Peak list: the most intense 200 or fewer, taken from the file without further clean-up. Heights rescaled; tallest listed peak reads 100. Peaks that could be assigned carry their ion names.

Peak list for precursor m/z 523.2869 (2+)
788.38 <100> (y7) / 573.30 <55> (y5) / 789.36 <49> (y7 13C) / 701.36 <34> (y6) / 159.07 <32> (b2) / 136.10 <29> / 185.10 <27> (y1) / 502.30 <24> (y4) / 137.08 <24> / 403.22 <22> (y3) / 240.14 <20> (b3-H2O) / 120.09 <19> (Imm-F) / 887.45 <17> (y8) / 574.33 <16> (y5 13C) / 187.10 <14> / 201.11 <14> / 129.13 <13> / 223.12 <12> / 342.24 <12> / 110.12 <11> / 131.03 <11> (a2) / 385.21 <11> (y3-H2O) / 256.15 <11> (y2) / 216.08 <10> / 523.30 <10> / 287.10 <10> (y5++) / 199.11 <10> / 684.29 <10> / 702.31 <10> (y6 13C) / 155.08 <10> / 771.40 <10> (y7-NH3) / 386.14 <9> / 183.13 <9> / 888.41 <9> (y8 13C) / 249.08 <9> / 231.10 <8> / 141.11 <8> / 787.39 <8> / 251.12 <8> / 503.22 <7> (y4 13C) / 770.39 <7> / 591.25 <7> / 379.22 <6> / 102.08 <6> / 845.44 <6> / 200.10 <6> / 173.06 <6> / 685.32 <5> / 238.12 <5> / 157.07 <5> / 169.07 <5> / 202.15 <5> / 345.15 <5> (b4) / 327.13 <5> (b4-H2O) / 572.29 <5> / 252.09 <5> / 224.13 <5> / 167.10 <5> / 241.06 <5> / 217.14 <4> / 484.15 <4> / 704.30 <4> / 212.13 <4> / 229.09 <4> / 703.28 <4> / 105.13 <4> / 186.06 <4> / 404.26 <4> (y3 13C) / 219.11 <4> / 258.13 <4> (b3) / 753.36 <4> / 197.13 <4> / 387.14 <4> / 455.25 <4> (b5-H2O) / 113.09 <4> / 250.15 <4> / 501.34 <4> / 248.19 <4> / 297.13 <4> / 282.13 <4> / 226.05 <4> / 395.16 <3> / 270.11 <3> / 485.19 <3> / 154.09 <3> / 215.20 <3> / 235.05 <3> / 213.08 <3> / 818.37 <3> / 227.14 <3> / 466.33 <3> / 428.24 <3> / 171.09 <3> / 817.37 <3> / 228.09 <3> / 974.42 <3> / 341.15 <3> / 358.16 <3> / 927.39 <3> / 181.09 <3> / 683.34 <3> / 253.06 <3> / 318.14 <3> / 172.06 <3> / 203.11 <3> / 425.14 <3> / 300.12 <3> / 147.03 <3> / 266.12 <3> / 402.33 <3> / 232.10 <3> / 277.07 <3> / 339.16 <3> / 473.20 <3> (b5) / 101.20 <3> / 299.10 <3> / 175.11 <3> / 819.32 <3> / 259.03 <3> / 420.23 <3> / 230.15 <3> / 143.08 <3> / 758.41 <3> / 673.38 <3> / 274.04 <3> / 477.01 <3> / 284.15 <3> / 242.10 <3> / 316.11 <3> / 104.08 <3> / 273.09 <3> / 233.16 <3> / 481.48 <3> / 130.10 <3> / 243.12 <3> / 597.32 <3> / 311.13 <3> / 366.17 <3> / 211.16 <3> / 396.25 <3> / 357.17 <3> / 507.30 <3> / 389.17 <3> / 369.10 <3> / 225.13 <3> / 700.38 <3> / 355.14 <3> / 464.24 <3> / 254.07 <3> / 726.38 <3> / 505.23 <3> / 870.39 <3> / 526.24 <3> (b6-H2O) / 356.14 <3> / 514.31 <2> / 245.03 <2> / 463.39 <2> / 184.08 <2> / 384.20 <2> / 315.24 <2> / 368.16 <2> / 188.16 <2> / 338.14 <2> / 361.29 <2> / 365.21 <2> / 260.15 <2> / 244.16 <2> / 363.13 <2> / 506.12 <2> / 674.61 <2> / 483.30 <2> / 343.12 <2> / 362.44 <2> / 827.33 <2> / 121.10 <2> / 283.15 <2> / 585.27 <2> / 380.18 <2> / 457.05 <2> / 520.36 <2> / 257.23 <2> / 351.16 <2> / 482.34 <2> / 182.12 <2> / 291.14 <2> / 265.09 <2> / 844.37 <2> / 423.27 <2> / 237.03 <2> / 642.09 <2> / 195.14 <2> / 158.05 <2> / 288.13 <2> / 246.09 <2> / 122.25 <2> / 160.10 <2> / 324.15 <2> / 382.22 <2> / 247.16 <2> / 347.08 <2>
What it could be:
1. ASVSQAVFAR[Label:13C(6)15N(4)] - secure
Calculated monoisotopic mass: 1044.5592 Da | Precursor error: +0.1 ppm | Protein: DNA-binding protein SATB2 (SATB2, Q9UPW6) | Precursor neutral mass: 1044.559 Da

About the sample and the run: The sample was obtained from Homo sapiens. The mass spectrometer used for acquisition was Orbitrap Fusion. The fragment scans are low resolution (about ±0.5 m/z).